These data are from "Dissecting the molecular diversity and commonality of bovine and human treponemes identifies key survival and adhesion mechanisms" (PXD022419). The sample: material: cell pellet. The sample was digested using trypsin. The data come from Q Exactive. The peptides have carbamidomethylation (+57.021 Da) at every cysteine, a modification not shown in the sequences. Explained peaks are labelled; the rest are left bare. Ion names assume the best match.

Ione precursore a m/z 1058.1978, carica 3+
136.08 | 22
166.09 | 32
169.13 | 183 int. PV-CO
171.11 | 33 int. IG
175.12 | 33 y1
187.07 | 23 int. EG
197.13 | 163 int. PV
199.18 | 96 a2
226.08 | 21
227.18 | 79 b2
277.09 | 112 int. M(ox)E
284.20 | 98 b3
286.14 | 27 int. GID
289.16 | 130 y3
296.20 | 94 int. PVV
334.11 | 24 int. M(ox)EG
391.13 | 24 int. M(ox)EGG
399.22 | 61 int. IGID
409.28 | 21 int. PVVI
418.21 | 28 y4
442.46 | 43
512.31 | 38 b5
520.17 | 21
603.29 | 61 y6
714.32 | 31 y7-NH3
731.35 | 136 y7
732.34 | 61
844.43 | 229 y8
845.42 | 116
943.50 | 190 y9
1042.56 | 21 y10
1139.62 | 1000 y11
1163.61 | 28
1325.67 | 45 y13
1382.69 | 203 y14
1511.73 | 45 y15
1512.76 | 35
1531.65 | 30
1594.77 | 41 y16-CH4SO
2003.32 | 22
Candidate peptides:
- IIGIDLGTTNSCVAVM(ox)EGGEPVVIQNAEGGR, probability 0.98
Mods: oxidation on M16; Formula: C132H222N38O48S2; Theoretical neutral mass: 3171.5540 Da; Error: +5.5 ppm